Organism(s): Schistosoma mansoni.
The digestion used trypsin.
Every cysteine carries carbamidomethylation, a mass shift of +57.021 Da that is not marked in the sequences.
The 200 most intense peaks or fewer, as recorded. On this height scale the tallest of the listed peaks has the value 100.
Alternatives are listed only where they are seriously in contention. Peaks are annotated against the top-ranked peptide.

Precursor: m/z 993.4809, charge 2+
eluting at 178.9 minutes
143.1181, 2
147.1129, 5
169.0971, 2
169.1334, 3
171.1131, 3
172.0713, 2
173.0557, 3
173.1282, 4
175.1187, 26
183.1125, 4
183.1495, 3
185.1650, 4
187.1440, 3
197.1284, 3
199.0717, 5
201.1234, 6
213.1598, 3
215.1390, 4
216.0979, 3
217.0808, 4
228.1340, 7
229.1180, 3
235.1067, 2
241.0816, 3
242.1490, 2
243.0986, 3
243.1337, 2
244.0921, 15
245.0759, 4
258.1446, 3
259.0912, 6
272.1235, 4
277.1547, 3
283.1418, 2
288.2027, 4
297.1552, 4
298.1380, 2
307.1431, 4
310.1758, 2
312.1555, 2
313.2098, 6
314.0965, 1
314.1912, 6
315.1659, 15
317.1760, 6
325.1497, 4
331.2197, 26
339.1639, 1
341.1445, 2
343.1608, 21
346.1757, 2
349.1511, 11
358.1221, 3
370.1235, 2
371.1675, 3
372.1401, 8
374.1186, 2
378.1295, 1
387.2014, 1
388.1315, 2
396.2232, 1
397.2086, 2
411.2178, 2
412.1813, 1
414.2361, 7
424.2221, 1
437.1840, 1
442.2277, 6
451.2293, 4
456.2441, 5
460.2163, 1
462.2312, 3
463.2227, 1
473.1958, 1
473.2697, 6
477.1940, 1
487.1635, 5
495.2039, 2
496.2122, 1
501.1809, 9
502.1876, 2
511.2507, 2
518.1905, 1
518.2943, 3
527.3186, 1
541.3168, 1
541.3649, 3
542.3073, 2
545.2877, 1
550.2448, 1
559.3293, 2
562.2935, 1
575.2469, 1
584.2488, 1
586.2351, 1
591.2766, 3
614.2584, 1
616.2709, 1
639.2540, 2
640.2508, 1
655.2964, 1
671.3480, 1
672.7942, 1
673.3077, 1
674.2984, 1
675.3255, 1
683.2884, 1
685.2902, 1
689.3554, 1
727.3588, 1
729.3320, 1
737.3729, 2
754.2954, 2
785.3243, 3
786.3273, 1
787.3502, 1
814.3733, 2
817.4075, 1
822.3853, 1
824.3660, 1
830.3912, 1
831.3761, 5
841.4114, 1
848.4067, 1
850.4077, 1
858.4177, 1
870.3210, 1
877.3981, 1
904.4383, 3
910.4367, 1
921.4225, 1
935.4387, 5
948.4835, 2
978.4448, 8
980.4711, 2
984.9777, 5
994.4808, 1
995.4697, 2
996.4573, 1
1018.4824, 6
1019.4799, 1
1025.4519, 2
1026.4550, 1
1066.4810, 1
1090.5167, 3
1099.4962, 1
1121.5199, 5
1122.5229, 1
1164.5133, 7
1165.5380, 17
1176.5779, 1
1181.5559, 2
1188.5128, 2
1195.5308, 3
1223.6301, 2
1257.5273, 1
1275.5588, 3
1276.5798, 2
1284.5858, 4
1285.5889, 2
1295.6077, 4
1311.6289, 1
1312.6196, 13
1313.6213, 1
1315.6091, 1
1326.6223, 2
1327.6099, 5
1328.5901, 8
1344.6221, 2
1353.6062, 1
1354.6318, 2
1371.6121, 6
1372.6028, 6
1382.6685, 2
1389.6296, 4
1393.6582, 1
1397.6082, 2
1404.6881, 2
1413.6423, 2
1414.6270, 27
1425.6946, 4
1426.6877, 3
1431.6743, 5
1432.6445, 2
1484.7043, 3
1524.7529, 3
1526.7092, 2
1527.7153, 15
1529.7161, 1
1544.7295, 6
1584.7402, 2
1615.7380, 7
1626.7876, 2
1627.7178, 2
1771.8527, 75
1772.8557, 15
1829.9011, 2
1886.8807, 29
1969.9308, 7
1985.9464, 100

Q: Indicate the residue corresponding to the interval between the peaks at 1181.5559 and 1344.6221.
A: The spacing of 163.0662 matches tyrosine (Y), whose residue mass is 163.0633.

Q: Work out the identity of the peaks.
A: y1 175.1187, int GAV 228.1340, int N(deam)GA 244.0921, b3 272.1235, y2-18 313.2098, y2-17 314.1912, a4 315.1659, b4-18 325.1497, y2 331.2197, b4 343.1608, a5 414.2361, b5-18 424.2221, int SYW 437.1840, b5 442.2277, int CELD 518.1905, y4-18 541.3168, y4-17 542.3073, y4 559.3293, int SYWF 584.2488, y8(2+) 591.2766, y5-17 671.3480, y6-18 830.3912, y6-17 831.3761, y6 848.4067, y15-17(2+) 935.4387, y7-17 978.4448, y7 995.4697, b10-17 1121.5199, b10-17 isotope 1122.5229, y8-17 1164.5133, y8 1181.5559, y9 1344.6221, y10-18 1413.6423, y10-17 1414.6270, y11-18 1526.7092, y11-17 1527.7153, y11 1544.7295, y14 1771.8527, y14 isotope 1772.8557, y15 1886.8807, parent 1985.9464

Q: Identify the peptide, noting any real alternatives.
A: VN(deam)GAVISYWFCELDRR (99%)

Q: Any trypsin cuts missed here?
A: No cut occurred after R15, so the count is 1.

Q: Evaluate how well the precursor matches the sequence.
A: m/z (calc) = 993.4805; error = +0.4 ppm.

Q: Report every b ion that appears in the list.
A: b3, b4 and b5.